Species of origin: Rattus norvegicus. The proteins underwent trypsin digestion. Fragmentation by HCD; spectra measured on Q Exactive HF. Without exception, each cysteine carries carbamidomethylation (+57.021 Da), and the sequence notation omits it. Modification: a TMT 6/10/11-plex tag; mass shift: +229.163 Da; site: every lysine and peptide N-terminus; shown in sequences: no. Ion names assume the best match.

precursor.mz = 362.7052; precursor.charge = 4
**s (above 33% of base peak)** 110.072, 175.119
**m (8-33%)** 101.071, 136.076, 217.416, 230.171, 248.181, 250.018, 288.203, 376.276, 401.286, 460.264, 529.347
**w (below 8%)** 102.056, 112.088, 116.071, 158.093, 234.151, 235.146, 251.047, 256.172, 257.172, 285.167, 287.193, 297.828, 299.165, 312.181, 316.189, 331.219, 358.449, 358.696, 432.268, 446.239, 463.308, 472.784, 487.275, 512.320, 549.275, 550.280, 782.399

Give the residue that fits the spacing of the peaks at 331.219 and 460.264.
For a gap of 129.045, the match is glutamate (E), with residue mass 129.043.

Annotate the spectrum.
y1 at 175.119, y2 at 288.203, y3 at 401.286, y4 at 529.347, b1 at 331.219, b2 at 460.264, b3^2+ at 299.165, b5 at 782.399, y1-17 at 158.093, y4-17 at 512.320, a2 at 432.268, parent-17^4+ at 358.449, immonium Q at 101.071, immonium E at 102.056, immonium H at 110.072, immonium R-17 at 112.088, intact tag at 230.171, parent-17^4+ isotope at 358.696

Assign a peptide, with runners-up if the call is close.
1) TEHGQHQLLR 99%